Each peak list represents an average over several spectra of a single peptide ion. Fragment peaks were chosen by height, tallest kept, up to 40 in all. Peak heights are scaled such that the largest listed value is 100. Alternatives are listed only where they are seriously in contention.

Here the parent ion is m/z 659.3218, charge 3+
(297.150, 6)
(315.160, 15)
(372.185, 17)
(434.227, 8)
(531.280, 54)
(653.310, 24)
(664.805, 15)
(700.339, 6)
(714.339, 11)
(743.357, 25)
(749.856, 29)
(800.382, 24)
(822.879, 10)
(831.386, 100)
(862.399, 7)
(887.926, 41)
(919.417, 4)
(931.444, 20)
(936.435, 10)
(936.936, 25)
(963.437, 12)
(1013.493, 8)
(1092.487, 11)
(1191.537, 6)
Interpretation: NSIYAVHVEYGPDPASTR - 99%
Matched intensity: 89% | Cleavages seen: 13 of 17
Peak identities: 297.150 is b3-H2O, 315.160 is b3, 372.185 is y7++, 434.227 is y4, 531.280 is y5, 653.310 is prec-H2O+++, 664.805 is y12++, 714.339 is y13++, 743.357 is y7, 749.856 is y14++, 800.382 is y8, 822.879 is y15-NH3++, 831.386 is y15++, 887.926 is y16++, 931.444 is y17++, 963.437 is y9, 1013.493 is b9, 1092.487 is y10, 1191.537 is y11

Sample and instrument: Organism: Zea mays. Tandem mass spectra were obtained by CID.